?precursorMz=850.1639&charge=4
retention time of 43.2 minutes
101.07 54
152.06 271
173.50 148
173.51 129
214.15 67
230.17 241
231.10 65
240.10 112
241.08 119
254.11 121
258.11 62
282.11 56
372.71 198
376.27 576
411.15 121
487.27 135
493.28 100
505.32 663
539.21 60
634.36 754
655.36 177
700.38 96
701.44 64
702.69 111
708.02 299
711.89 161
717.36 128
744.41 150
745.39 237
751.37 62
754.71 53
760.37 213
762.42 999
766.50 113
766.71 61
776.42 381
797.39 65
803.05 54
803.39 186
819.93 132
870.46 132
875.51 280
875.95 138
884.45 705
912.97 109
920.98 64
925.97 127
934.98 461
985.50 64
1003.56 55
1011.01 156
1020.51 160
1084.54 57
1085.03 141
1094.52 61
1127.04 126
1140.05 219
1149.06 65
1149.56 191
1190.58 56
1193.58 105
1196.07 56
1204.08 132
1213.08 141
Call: [TMT6plex]-QEVNPVRQEIESETTS[Phospho]EEQIQEEK[TMT6plex], probable; alternatively [TMT6plex]-QEVNPVRQEIESET[Phospho]TSEEQIQEEK[TMT6plex], outside chance
Positional isomers that this scan does not fully resolve.
Molecular formula: C133[13C]8H232N35[15N]2O57P; Theoretical neutral mass: 3396.6339 Da; Error: -2.2 ppm; Bonds covered: 15 of 23; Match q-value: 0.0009; Species: Homo sapiens
Annotation (first sequence): immonium Q at 101.07, whole tag at 230.17, internal-ET at 231.10, internal-QE-H2O at 240.10, internal-QE at 258.11, y4-H2O++ at 372.71, y1 at 376.27, b2 at 487.27, y6-H2O++ at 493.28, y2 at 505.32, y3 at 634.36, b9++ at 655.36, b4 at 700.38, b10++ at 711.89, y4-H2O at 744.41, y4-NH3 at 745.39, y4 at 762.42, b11++ at 776.42, b12++ at 819.93, y5 at 875.51, b13++ at 884.45, b14-H2O++ at 925.97, b14++ at 934.98, b15++ at 985.50, y6 at 1003.56, b17-H3PO4++ at 1084.54, b17-H3PO4++ iso1 at 1085.03, b18-H3PO4++ at 1149.06, b19-H3PO4++ at 1213.08

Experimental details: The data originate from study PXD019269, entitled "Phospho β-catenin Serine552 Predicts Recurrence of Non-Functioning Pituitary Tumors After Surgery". The origin of the sample is Homo sapiens. Recorded for this sample: material: pituitary tumour tissue; clinical group: non-functioning pituitary tumour; extract: TiO2 phosphopeptide enrichment; tmt channels: non-invasive/non-recurrent (126), invasive (127, 129), recurrent (130); fraction: bRPLC fraction 3. Enzymatic digestion was performed using trypsin. How were the spectra acquired? On LTQ Orbitrap, using HCD.